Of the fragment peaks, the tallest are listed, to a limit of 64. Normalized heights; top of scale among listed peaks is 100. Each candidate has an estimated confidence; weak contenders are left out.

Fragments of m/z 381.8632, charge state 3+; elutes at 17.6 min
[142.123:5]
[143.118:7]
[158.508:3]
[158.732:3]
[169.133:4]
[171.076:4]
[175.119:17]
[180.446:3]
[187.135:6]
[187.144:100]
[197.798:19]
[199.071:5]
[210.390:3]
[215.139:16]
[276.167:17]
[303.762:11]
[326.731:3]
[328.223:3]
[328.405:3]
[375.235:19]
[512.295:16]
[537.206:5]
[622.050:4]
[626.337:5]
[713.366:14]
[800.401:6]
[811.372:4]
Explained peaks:
175.119	y1
276.167	y2
375.235	y3
512.295	y4
626.337	y5
713.366	y6
800.401	y7
215.139	b2
187.144	a2
ID: TLESSNHVTR
Confidence: 0.99
Other contenders: none close
PTMs: none; Calculated monoisotopic mass: 1142.5680 Da; Precursor mass error: -0.2 ppm; Intensity explained: 69%; Bonds covered: 8 of 9; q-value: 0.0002; Taxon: Equus caballus; Precursor neutral mass: 1142.568 Da

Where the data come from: Organism(s): Equus caballus. Sample conditions: material: dental pulp of cheek tooth; extract: guanidine hydrochloride extract. Digestion enzyme: trypsin. The experiment used Q Exactive HF as its mass spectrometer.